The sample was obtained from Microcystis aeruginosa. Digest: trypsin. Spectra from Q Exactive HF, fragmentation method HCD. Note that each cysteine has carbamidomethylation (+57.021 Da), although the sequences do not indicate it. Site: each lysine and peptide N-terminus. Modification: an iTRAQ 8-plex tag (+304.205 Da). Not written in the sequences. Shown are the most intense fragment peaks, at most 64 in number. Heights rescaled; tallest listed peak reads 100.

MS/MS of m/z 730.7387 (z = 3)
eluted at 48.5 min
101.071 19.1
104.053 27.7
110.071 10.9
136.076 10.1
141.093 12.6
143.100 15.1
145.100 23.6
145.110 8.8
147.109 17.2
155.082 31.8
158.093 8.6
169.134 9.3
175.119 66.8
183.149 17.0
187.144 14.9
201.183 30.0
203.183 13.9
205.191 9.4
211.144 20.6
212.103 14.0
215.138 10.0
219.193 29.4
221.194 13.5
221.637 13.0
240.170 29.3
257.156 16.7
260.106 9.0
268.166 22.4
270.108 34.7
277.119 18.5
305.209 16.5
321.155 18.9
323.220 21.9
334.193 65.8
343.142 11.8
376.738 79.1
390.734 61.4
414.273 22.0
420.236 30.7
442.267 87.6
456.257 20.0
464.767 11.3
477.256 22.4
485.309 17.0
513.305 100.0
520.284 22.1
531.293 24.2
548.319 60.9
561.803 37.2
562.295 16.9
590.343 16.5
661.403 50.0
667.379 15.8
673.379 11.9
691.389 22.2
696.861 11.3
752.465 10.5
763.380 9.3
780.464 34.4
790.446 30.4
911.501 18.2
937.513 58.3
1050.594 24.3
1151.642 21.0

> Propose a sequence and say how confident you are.
1) HAPGIMQTLFELPLYR | 99%

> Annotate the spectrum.
513.31 = b2; 442.27 = b1; 175.12 = y1; 334.19 = b4++; 390.73 = b5++; 548.32 = y4; 937.51 = y7; 661.40 = y5; 561.80 = b8-H2O++; 780.46 = b5; 155.08 = int(PG); 790.45 = y6; 104.05 = immonium M; 1050.59 = y8; 531.29 = y4-NH3; 268.17 = int(PGI); 520.28 = b7++; 414.27 = a1; 1151.64 = y9; 211.14 = int(LP); 456.26 = b6++; 101.07 = immonium Q; 321.16 = y2-NH3; 277.12 = int(FE); 911.50 = b6; 183.15 = int(LP-CO); 485.31 = a2; 562.30 = b8-NH3++; 257.16 = b2++; 305.21 = intact tag; 667.38 = b4; 187.14 = int(TL-CO); 221.64 = b1++; 696.86 = y11-H2O++; 110.07 = immonium H; 752.47 = a5; 136.08 = immonium Y; 215.14 = int(TL); 260.11 = int(MQ); 158.09 = y1-NH3